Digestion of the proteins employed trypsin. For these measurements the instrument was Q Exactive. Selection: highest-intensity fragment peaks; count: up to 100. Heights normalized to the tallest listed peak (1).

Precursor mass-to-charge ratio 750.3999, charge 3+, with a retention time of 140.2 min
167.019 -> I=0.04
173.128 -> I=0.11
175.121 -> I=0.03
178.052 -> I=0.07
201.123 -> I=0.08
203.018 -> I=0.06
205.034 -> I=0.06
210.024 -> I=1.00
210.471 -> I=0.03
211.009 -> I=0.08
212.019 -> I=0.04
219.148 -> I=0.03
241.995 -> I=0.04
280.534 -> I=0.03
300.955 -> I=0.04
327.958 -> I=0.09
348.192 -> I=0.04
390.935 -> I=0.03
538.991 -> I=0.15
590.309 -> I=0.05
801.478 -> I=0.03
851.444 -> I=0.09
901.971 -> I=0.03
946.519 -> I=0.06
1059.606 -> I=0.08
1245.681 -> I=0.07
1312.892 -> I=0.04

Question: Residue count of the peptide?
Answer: 19 residues.

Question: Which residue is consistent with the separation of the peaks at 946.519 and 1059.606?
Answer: The observed gap, 113.087, agrees with the residue mass of leucine or isoleucine (L/I), 113.084.

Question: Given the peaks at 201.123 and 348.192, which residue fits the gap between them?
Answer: For a gap of 147.069, the match is phenylalanine (F), with residue mass 147.068.

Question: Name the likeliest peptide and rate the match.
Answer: SLFVTPMDLWLEVKGMQVR
Conf.: 0.99

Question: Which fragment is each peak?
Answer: 173.128 = a2, 851.444 = y14^2, 201.123 = b2, 1059.606 = y9, 1245.681 = y10, 946.519 = y8, 590.309 = y5, 348.192 = b3, 901.971 = y15^2, 175.121 = y1

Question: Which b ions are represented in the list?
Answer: b2 and b3.

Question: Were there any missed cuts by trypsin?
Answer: Count: 1. Location: after K14.

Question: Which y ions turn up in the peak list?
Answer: y1, y5, y8, y9, y10, y14 and y15.

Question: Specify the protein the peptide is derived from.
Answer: Uncharacterized protein (ECC02_003637, A0A7J6YBB4, Trypanosoma cruzi), residues 828 to 846.